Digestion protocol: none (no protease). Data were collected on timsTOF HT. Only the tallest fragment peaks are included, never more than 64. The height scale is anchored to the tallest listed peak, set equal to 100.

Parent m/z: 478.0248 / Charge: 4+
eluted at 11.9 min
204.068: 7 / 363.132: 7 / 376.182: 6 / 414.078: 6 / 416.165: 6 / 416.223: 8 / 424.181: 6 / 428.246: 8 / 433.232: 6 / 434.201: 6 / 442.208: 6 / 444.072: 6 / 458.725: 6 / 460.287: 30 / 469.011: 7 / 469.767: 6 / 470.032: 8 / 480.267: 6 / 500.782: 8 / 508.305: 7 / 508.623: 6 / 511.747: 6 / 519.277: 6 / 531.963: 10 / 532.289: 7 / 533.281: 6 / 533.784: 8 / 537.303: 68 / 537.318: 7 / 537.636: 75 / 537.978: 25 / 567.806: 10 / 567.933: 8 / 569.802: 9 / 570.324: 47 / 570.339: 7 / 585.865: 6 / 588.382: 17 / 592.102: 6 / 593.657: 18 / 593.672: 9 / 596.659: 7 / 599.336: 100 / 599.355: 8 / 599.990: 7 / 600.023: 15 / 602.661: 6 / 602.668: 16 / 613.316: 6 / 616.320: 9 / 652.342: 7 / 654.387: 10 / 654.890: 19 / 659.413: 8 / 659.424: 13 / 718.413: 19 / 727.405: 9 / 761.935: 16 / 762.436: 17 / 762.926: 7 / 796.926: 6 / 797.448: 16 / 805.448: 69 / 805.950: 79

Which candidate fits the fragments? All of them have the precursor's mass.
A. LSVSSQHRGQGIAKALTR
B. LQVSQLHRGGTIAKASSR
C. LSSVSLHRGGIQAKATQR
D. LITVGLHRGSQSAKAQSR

Selected: A, LSVSSQHRGQGIAKALTR.

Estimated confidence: near certain, 99%
Explained peaks:
- y4, 460.287
- y5, 588.382
- y6, 659.424
- y11++, 585.865
- y12++, 654.387
- y13++, 718.413
- y14++, 761.935
- y15++, 805.448
- y15+++, 537.303
- y16+++, 570.324
- y17+++, 599.336
- y15-NH3++, 796.926
- b13-H2O++, 652.342
- y15+++ 13C, 537.636
- y14++ 13C, 762.436
- y15++ 13C, 805.950